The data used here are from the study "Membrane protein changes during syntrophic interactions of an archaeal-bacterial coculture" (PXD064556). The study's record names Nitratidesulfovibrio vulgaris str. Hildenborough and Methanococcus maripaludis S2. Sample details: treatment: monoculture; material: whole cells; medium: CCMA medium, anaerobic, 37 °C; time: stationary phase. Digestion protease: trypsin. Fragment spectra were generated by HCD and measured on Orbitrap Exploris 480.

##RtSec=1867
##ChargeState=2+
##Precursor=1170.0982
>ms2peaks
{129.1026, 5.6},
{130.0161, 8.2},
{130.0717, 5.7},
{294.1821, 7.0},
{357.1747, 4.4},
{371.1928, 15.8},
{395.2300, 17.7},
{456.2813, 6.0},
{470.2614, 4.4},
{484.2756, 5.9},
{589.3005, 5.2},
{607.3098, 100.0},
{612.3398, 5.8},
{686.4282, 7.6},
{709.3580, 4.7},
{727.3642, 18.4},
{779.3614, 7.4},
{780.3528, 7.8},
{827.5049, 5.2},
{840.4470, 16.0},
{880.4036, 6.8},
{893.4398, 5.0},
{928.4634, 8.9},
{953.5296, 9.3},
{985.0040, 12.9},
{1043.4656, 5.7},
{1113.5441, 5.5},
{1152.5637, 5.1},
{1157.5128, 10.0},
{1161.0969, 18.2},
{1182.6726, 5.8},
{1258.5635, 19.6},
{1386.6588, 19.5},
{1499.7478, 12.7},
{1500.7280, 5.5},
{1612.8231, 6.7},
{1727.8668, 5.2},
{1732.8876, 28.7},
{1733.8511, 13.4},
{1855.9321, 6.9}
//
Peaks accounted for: y2+ +FK = 294.1821, y3+ +T = 395.2300, y5+ +PD = 607.3098, y7+ +GD = 779.3614, y8+ +T = 880.4036, y9+ +Y = 1043.4656, y10+ +N = 1157.5128, y11+ +T = 1258.5635, y12+ +K = 1386.6588, y13+ +I = 1499.7478, y14+ +I = 1612.8231, y15+ +D = 1727.8668, y17+ +GA = 1855.9321, y17++ = 928.4634, y18++ +L = 985.0040, y21++ +GAE = 1113.5441, b4+ = 371.1928, b5+ +L = 484.2756, b7+ +GA = 612.3398, b8+ +D = 727.3642, b9+ +I = 840.4470, b10+ +I = 953.5296, b12+ +KT = 1182.6726, b17+ = 1732.8876, y1-H2O+ = 129.1026, y5-H2O+ = 589.3005, b8-H2O+ = 709.3580, a5+ = 456.2813, parent-H2O++ = 1161.0969
Sequences that fit: {"LGAELGADIIKTNYTGDPDTFK": "99%"}
Chemical formula: C104H163N25O36 | Calculated monoisotopic mass: 2338.1693 Da | Mass error: +5.4 ppm | Share of listed intensity explained: 85% | Cleavages seen: 15 of 21 | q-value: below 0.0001 | Order not shown by the fragments: G2-E4, G6-A7, G16-D17, P18-D19, F21-K22